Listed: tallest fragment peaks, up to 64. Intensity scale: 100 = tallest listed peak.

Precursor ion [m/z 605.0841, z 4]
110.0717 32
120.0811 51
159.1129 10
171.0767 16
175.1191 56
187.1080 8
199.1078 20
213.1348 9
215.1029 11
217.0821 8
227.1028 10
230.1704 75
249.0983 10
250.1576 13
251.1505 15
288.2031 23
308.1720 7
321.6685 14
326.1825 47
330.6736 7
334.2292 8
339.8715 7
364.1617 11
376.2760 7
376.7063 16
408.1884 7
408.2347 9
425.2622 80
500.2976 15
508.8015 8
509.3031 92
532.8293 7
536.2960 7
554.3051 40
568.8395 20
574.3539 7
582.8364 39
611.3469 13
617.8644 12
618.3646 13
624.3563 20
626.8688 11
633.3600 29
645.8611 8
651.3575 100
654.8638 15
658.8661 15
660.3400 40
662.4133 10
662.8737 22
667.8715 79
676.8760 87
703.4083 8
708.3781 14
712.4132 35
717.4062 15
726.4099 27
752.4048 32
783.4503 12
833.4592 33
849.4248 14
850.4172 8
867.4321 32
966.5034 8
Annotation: 175.1191 = y(1) +R, 288.2031 = y(2) +L, 425.2622 = y(3) +H, 213.1348 = y(3)^2, 554.3051 = y(4) +E, 651.3575 = y(5) +P, 326.1825 = y(5)^2, 752.4048 = y(6) +T, 376.7063 = y(6)^2, 867.4321 = y(7) +D, 966.5034 = y(8) +V, 660.3400 = b(3) +(+229.16)-SK(+100.02)D, 330.6736 = b(3)^2, 509.3031 = b(4)^2 +K(+229.16), 339.8715 = b(4)^3, 582.8364 = b(5)^2 +F, 633.3600 = b(6)^2 +T, 676.8760 = b(7)^2 +S, 726.4099 = b(8)^2 +V, 833.4592 = b(10)^2 +VD, 408.2347 = y(3)-NH3, 536.2960 = y(4)-H2O, 849.4248 = y(7)-H2O, 321.6685 = b(3)-H2O^2, 500.2976 = b(4)-H2O^2, 624.3563 = b(6)-H2O^2, 667.8715 = b(7)-H2O^2, 717.4062 = b(8)-H2O^2, 159.1129 = int. SV-CO, 187.1080 = int. SV, 199.1078 = int. TP, 215.1029 = int. VD, 217.0821 = int. DT, 227.1028 = int. PE, 251.1505 = int. HL, 364.1617 = int. PEH, 110.0717 = imm H, 120.0811 = imm F, 230.1704 = tag ion
Proposed peptides:
- (+229.16)-SK(+100.02)DK(+229.16)FTSVVDTPEHLR, 85%
- something else, 15%
Modifications: a TMT 6/10/11-plex tag on the N-terminus, succinylation on K2 and a TMT 6/10/11-plex tag on K4
Molecular formula: C101[13C]8H175N25[15N]2O34
Calculated mass: 2416.3004 Da
Precursor mass error: +2.9 ppm
Explained intensity: 80%
Bond coverage: 13 of 15

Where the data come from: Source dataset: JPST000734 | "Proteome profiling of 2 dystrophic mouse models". Source organism: Mus musculus. Experimental condition: strain: C57BL/6 background; material: tibialis anterior muscle; health: mixed: healthy and Duchenne muscular dystrophy models; time: 16 weeks of age; multiplexed genotypes: wild type, mdx, mdx52 (3 mice each); fraction: IEF fraction 63. Cleavage enzyme: trypsin. Acquired on Q Exactive with HCD.